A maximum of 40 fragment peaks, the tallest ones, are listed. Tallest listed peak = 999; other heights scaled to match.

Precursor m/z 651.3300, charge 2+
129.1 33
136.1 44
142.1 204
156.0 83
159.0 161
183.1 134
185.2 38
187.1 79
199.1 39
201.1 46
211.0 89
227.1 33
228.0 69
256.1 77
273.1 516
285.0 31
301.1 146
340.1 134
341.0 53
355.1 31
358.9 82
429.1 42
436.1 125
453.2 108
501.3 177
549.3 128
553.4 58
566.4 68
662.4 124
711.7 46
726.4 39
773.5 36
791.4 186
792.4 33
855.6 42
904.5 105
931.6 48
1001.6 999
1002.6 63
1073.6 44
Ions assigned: 436.1 is y3 +C[+57.0215]EK; 549.3 is y4 +L; 662.4 is y5 +L; 791.4 is y6 +E; 904.5 is y7 +L; 453.2 is y7^2+; 1001.6 is y8 +P; 501.3 is y8^2+; 301.1 is b2 +[+57.0215]-GW; 129.1 is y1-18; 773.5 is y6-18; 273.1 is a2; 159.0 is immonium W; 792.4 is y6 M+1; 1002.6 is y8 M+1
Suggested sequence: [+57.0215]-GWPLELLC[+57.0215]EK
Match confidence: possible
Other contenders: [+57.0215]-GWPLELIC[+57.0215]EK [unlikely]
These differ only by I and L, which have the same mass.
Precursor neutral mass: 1300.645 Da

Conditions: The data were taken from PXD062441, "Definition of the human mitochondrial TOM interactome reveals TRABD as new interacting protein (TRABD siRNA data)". The origin of the sample is Homo sapiens. Experimental condition: strain: HEK293 Flp-In T-REx; material: whole cell lysate; medium: SILAC DMEM high glucose with 10% dialyzed FBS; time: 72 h after siRNA transfection; silac mix: TRABD siRNA versus non-targeting siRNA. The digesting enzyme was trypsin. Acquisition details: instrument Orbitrap Ascend, fragmentation HCD. MS2 resolution: low (0.5 m/z tolerance).